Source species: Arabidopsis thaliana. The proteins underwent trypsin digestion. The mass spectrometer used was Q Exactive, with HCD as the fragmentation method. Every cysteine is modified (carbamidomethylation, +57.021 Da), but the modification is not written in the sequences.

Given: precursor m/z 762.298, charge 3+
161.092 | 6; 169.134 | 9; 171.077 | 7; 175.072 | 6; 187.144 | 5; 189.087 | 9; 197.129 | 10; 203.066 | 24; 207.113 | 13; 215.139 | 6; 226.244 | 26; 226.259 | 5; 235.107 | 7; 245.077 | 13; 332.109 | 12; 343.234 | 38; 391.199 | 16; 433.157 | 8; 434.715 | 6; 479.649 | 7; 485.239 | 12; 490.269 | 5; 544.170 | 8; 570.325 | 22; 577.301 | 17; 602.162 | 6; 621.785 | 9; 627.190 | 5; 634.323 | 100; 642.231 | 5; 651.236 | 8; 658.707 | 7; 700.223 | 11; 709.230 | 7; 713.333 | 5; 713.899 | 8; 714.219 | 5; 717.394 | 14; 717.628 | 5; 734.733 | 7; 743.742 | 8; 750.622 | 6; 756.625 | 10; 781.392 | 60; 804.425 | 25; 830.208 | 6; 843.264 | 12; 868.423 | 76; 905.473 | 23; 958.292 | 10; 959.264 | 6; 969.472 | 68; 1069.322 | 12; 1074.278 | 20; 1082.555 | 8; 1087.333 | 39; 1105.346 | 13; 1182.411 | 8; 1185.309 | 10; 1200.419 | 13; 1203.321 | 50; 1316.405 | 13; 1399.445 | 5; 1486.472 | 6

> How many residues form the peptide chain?
Peptide length = 20 residues.

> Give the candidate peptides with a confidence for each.
#1 SDETS(ph)DDEDELTSFGSM(ox)PVK (0.95)
#2 SDET(ph)SDDEDELTSFGSM(ox)PVK (0.05)
Positional isomers that this scan does not fully resolve.

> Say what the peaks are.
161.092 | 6 int TS-CO; 169.134 | 9 int PV-CO; 171.077 | 7 int TS-H2O; 175.072 | 6 a2; 187.144 | 5 int LT-CO; 189.087 | 9 int TS; 197.129 | 10 int PV; 203.066 | 24 b2; 207.113 | 13 int SF-CO; 215.139 | 6 int LT; 226.244 | 26 n/a; 226.259 | 5 n/a; 235.107 | 7 int SF; 245.077 | 13 int DE; 332.109 | 12 b3; 343.234 | 38 y3; 391.199 | 16 y7++; 433.157 | 8 b4; 434.715 | 6 y8++; 479.649 | 7 n/a; 485.239 | 12 y9++; 490.269 | 5 y4; 544.170 | 8 n/a; 570.325 | 22 y6-CH4SO; 577.301 | 17 y5; 602.162 | 6 n/a; 621.785 | 9 n/a; 627.190 | 5 n/a; 634.323 | 100 y6; 642.231 | 5 n/a; 651.236 | 8 n/a; 658.707 | 7 n/a; 700.223 | 11 n/a; 709.230 | 7 n/a; 713.333 | 5 n/a; 713.899 | 8 n/a; 714.219 | 5 n/a; 717.394 | 14 y7-CH4SO; 717.628 | 5 n/a; 734.733 | 7 n/a; 743.742 | 8 n/a; 750.622 | 6 n/a; 756.625 | 10 p-NH3+++; 781.392 | 60 y7; 804.425 | 25 y8-CH4SO; 830.208 | 6 b7; 843.264 | 12 n/a; 868.423 | 76 y8; 905.473 | 23 y9-CH4SO; 958.292 | 10 n/a; 959.264 | 6 n/a; 969.472 | 68 y9; 1069.322 | 12 n/a; 1074.278 | 20 b9; 1082.555 | 8 y10; 1087.333 | 39 n/a; 1105.346 | 13 b10-H3PO4; 1182.411 | 8 n/a; 1185.309 | 10 b10-H2O; 1200.419 | 13 n/a; 1203.321 | 50 b10; 1316.405 | 13 b11; 1399.445 | 5 b12-H2O; 1486.472 | 6 b13-H2O

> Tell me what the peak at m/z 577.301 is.
The peak at m/z 577.301 is the ion y5, which here means the last 5 residues (SMPVK), charge 1+.

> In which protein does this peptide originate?
E3 ubiquitin-protein ligase HOS1 (HOS1, Q84JU6), residues 898 to 917 (shared; other genes: 2).